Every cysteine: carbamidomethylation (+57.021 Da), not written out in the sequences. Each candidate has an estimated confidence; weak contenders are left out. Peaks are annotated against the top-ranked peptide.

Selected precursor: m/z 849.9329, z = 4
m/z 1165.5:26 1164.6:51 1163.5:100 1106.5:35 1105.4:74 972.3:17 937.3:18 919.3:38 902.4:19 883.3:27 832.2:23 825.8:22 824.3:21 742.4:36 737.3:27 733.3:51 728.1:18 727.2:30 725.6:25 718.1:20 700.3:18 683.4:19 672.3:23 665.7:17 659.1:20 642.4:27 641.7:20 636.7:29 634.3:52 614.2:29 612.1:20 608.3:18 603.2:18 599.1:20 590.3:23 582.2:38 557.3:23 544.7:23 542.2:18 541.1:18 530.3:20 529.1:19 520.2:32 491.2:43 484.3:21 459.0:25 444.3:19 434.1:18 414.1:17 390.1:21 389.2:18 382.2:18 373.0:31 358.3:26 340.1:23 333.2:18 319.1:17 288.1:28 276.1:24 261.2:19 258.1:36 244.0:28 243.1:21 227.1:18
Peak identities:
340.1	b(4)-H2O
358.3	b(4)
434.1	y(3)
459.0	b(5)
491.2	y(4)
582.2	y(10)++
590.3	y(5)
612.1	b(7)-NH3
737.3	y(6)
742.4	b(8)
824.3	y(7)
937.3	y(8)
972.3	b(10)
1163.5	y(10)
1164.6	y(10) isotope
Rank 1: ATNATGLITELDQVTDSVFASVPELSFVGVCR (probable)
PTMs: only the fixed ones
Molecular formula: C148H238N38O51S
Monoisotopic mass: 3395.6919 Da
Bond coverage: 11 of 31
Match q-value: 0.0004
Protein's organism: Bacillus subtilis

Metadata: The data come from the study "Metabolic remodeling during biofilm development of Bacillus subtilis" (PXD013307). Origin (species): Bacillus subtilis subsp. subtilis NCIB 3610 = ATCC 6051 = DSM 10. Sample conditions: strain: NCIB 3610; material: pellicle biofilm cells; time: 32 h. The digest was prepared with trypsin. Ion dissociation was performed by HCD. Fragment tolerance: 0.5 m/z.